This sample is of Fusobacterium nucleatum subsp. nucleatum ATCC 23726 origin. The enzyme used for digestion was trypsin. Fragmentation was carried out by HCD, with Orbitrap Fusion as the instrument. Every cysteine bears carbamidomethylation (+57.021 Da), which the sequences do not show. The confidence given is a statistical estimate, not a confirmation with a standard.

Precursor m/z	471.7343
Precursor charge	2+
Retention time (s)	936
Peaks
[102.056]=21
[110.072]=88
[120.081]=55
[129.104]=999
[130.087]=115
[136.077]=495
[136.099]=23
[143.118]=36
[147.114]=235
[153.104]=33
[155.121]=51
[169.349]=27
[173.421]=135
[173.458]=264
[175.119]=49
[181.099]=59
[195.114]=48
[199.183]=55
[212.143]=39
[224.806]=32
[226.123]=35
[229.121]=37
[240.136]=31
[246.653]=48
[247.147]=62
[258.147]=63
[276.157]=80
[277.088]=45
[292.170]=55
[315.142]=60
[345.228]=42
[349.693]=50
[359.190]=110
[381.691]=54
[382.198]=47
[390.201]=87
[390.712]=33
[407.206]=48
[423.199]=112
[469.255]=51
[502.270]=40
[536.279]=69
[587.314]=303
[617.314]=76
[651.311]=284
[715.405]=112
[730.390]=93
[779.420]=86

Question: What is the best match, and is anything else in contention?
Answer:
  YKDIM[Oxidation]EK: almost certain

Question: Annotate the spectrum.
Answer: imm E = 102.056 | y1-H2O = 129.104 | y1-NH3 = 130.087 | imm Y = 136.077 | y1 = 147.114 | y2-H2O = 258.147 | y2 = 276.157 | b2 = 292.170 | y6-NH3^2 = 381.691 | y6^2 = 390.201 | y3 = 423.199 | b4-H2O = 502.270 | y4 = 536.279 | y5-CH4SO = 587.314 | y5 = 651.311 | y6-CH4SO = 715.405 | y6 = 779.420